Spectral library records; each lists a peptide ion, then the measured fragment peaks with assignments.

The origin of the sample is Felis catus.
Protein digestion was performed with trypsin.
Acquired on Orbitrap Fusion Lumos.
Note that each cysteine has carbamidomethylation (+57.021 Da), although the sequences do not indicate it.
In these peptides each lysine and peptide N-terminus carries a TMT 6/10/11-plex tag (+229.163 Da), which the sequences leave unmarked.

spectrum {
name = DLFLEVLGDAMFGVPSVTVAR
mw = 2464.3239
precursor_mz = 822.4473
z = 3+
[102.055, 7] <imm E>
[104.052, 4] <imm M>
[120.080, 23] <imm F>
[136.075, 5]
[175.118, 10] <y1>
[205.097, 3] <internal FG>
[213.159, 3] <internal VL>
[230.169, 7] <tag ion>
[243.133, 6] <internal LE>
[266.149, 4] <internal VPS-H2O>
[279.116, 3] <internal MF>
[284.159, 3] <internal VPS>
[286.139, 19] <internal LGD>
[312.154, 4]
[330.199, 4]
[336.136, 4] <internal MFG>
[357.176, 6] <internal LGDA>
[359.719, 4]
[367.196, 5]
[376.275, 9]
[385.208, 7] <internal VLGD>
[387.187, 4]
[414.735, 4]
[424.242, 15]
[433.297, 8]
[446.271, 3] <y4>
[458.280, 9] <b2>
[459.760, 6]
[466.229, 3]
[466.265, 4]
[473.775, 14]
[489.359, 6]
[530.316, 10]
[561.803, 4]
[601.338, 7]
[605.348, 27] <b3>
[630.356, 4]
[632.370, 4] <y6>
[659.391, 22]
[700.407, 7]
[712.398, 6] <y7-NH3>
[718.431, 32] <b4>
[729.424, 81] <y7>
[774.417, 5]
[800.478, 4]
[819.478, 3] <a5>
[828.476, 19]
[847.474, 100] <b5>
[860.456, 5]
[885.512, 52] <y9>
[918.513, 20]
[928.524, 4] <b6-H2O>
[946.541, 64] <b6>
[970.540, 10]
[975.533, 11]
[1032.580, 38] <y10>
[1059.621, 8] <b7>
[1163.619, 18] <y11>
[1203.638, 11]
[1231.671, 11] <b9>
[1234.664, 4] <y12>
[1302.707, 10] <b10>
[1406.691, 5]
[1433.752, 4] <b11>
}
Certainty: 99%

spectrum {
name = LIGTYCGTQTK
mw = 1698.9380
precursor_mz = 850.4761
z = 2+
[104.357, 1]
[108.428, 2]
[112.160, 2]
[115.342, 2]
[116.241, 2]
[121.669, 2]
[121.992, 2]
[122.381, 2]
[138.054, 5]
[139.500, 2]
[140.165, 2]
[148.806, 2]
[168.065, 3]
[170.986, 2]
[175.119, 7]
[175.156, 3]
[178.239, 4]
[188.159, 5]
[212.103, 3]
[230.170, 46] <tag ion>
[281.230, 3]
[314.656, 3]
[315.259, 11] <a1>
[330.233, 3]
[343.254, 22] <b1>
[358.228, 11]
[376.275, 11] <y1>
[386.184, 3]
[456.338, 12] <b2>
[471.313, 5]
[477.324, 7] <y2>
[513.359, 4] <b3>
[550.318, 4]
[586.415, 4] <a4>
[605.379, 5] <y3>
[614.407, 9] <b4>
[702.323, 3]
[763.452, 8] <y5>
[774.399, 3]
[785.431, 10]
[786.429, 29]
[796.932, 9]
[801.432, 4]
[809.896, 3]
[817.421, 7]
[818.418, 100]
[828.463, 7]
[841.475, 5] <parent-H2O^2+>
[841.965, 4] <parent-NH3^2+>
[923.481, 11] <y6>
[937.499, 5] <b6>
[1086.544, 9] <y7>
[1165.525, 4]
[1244.614, 17] <y9>
[1278.596, 4]
[1357.695, 15] <y10>
[1461.711, 4]
[1470.779, 7]
[1477.696, 3]
[1478.716, 8]
[1541.818, 12]
}
Certainty: 99%

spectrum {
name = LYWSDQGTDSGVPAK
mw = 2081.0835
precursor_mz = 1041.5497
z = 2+
[108.142, 3]
[109.515, 3]
[120.273, 4]
[121.294, 4]
[154.195, 4]
[178.236, 23]
[199.119, 5]
[204.714, 5]
[230.170, 60] <tag ion>
[262.837, 5]
[295.745, 6]
[315.259, 17] <a1>
[316.526, 5]
[331.368, 4]
[343.254, 32] <b1>
[376.275, 33] <y1>
[451.853, 5]
[478.772, 6]
[480.107, 5]
[506.317, 44] <b2>
[513.777, 5]
[529.974, 6]
[544.365, 100] <y3>
[641.336, 5]
[643.431, 5] <y4>
[664.402, 11] <a3>
[692.395, 11] <b3>
[779.424, 7] <b4>
[780.122, 6]
[787.485, 14] <y6>
[894.454, 28] <b5>
[902.511, 6] <y7>
[1022.512, 6] <b6>
[1060.593, 6]
[1061.602, 8]
[1186.564, 6]
[1245.063, 6]
[1296.608, 13]
[1375.016, 6]
[1440.653, 10]
[1511.738, 7]
[1539.726, 13]
[1770.248, 6]
}
Certainty: 99%

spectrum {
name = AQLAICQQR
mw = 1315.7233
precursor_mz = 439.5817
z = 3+
[101.071, 3] <imm Q>
[110.071, 3]
[115.086, 2]
[120.080, 5]
[133.042, 6] <imm C(cam)>
[136.075, 5]
[157.133, 3]
[158.092, 6] <y1-NH3>
[175.118, 15] <y1>
[178.064, 5]
[201.138, 4]
[215.136, 4]
[230.169, 14] <tag ion>
[234.123, 3]
[240.097, 2]
[248.180, 6]
[249.170, 2]
[269.124, 3]
[272.069, 3]
[273.212, 5] <a1>
[274.120, 4] <internal IC>
[286.150, 8] <y2-NH3>
[289.096, 6] <internal CQ>
[296.136, 3] <y4^2+>
[301.167, 3]
[301.206, 20] <b1>
[303.177, 7] <y2>
[318.233, 10]
[323.678, 2]
[367.228, 3]
[376.275, 18]
[379.193, 2]
[380.155, 3]
[386.259, 2]
[396.199, 2]
[397.181, 3]
[401.270, 8] <a2>
[407.772, 3]
[414.208, 6] <y3-NH3>
[417.153, 3] <internal CQQ>
[428.262, 2]
[429.265, 100] <b2>
[431.234, 14] <y3>
[473.327, 7]
[477.321, 4]
[482.255, 5]
[489.358, 4]
[514.354, 22] <a3>
[520.330, 4]
[542.348, 68] <b3>
[557.211, 2]
[560.394, 3]
[574.238, 8] <y4-NH3>
[585.390, 6] <a4>
[591.265, 65] <y4>
[613.385, 50] <b4>
[629.321, 2]
[640.385, 2]
[687.323, 3] <y5-NH3>
[704.278, 2]
[704.348, 45] <y5>
[721.483, 3]
[726.469, 5] <b5>
[775.386, 9] <y6>
}
Certainty: 99%